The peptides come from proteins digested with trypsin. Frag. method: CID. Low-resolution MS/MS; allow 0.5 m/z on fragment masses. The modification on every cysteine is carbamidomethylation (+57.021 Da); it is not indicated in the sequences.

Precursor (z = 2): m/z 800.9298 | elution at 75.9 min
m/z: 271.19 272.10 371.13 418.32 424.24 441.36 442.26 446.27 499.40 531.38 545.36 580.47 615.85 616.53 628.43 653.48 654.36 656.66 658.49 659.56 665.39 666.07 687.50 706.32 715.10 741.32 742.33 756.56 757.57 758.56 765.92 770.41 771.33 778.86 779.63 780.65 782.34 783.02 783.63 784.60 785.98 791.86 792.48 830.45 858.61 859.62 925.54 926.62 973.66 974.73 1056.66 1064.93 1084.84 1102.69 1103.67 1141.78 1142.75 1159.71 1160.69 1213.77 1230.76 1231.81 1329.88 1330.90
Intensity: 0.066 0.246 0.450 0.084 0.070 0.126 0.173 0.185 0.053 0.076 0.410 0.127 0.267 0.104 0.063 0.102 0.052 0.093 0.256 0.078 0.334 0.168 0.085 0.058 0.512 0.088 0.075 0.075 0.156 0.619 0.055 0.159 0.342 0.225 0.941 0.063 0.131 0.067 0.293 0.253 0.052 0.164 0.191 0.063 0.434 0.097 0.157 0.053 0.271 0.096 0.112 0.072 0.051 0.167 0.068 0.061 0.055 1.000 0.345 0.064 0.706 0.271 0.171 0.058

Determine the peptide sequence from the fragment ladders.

Precursor (2+) at m/z 800.9298: neutral mass 1599.845 Da.

For the y series, read from the C-terminus and start from water plus a proton (19.018):
y(n) 446.27: +427.25 = a gap, left open
y(n) 545.36: +99.09 = V
y(n) 658.49: +113.13 = L/I
y(n) 858.61: +200.12 = possibly A + E, or L/I + S, or T + V
y(n) 973.66: +115.05 = D
y(n) 1102.69: +129.03 = E
y(n) 1159.71: +57.02 = G
y(n) 1230.76: +71.05 = A
y(n) 1329.88: +99.12 = V
From the last y ion to the whole peptide (MH+): 270.97 = possibly D + R

b fragments, read from the N-terminus, starting with one proton (1.007):
b2 272.10: +271.09 = possibly D + R
b3 371.13: +99.03 = V
b4 442.26: +71.13 = A
b5 499.40: +57.14 = G
b6 628.43: +129.03 = E
b8 830.45: +202.02 = possibly A + M, or D + S, or T + T
b10 1056.66: +226.21 = possibly E + P, or L/I + L/I

From b 830.45, y 858.61 and the neutral mass: 87.20 = S
From b 830.45, y 658.49 and the neutral mass: 112.92 = L/I

What the steps support is [gap 271.09]VAGEDSLLV[gap 427.25]; they leave the rest open. Any L could be I.

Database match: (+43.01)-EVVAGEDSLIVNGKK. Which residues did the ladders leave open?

(+43.01)-EV weighs 271.117, for the gap of 271.09.
NGKK weighs 427.254, for the gap of 427.25.
Its calculated mass is 1599.847 Da, and the precursor gives 1599.845.

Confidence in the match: probable, 90%
What each peak is: 446.27 y4 | 545.36 y5 | 658.49 y6 | 858.61 y8 | 973.66 y9 | 1102.69 y10 | 1159.71 y11 | 580.47 y11 2+ | 1230.76 y12 | 615.85 y12 2+ | 1329.88 y13 | 665.39 y13 2+ | 715.10 y14 2+ | 272.10 b2 | 371.13 b3 | 442.26 b4 | 499.40 b5 | 628.43 b6 | 830.45 b8 | 1056.66 b10 | 1141.78 y11-H2O | 1213.77 y12-NH3 | 656.66 y13-H2O 2+ | 424.24 b4-H2O | 925.54 b9-H2O | 791.86 prec-H2O 2+ | 659.56 y6 isotope | 859.62 y8 isotope | 926.62 b9-H2O isotope | 974.73 y9 isotope | 1103.67 y10 isotope | 1160.69 y11 isotope | 1231.81 y12 isotope | 1330.90 y13 isotope